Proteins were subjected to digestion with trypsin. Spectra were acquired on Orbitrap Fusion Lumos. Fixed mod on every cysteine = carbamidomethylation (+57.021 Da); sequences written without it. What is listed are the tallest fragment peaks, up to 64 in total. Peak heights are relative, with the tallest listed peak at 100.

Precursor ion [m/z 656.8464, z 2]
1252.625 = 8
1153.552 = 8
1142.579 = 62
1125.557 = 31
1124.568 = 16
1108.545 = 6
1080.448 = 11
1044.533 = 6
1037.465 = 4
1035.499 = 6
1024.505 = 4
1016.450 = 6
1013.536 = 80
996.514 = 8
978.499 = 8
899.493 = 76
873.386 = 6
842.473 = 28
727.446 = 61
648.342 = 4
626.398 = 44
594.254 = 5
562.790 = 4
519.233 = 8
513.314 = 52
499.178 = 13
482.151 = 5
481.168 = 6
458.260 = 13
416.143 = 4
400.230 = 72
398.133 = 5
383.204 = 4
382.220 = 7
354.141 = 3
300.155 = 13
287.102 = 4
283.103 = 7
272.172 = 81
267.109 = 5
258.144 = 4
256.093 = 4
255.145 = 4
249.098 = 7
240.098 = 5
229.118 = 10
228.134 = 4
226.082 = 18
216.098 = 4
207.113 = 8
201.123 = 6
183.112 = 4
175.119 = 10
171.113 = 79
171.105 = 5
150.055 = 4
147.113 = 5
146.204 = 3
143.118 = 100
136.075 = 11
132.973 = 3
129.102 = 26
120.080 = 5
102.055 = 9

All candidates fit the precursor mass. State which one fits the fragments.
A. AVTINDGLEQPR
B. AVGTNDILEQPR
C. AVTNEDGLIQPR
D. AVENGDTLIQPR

Option D, AVENGDTLIQPR. The matched b and y ions number 5 for A, 6 for B, 7 for C and 12 for D.

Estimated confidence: 0.99
Marked peaks: 175.119 = y1, 272.172 = y2, 400.230 = y3, 513.314 = y4, 626.398 = y5, 727.446 = y6, 842.473 = y7, 899.493 = y8, 1013.536 = y9, 1142.579 = y10, 171.113 = b2, 300.155 = b3, 255.145 = y2-NH3, 382.220 = y3-H2O, 383.204 = y3-NH3, 996.514 = y9-NH3, 1124.568 = y10-H2O, 1125.557 = y10-NH3, 562.790 = y10-H2O++, 143.118 = a2, 201.123 = int VE-CO, 229.118 = int VE, 416.143 = int ENGD, 102.055 = imm. E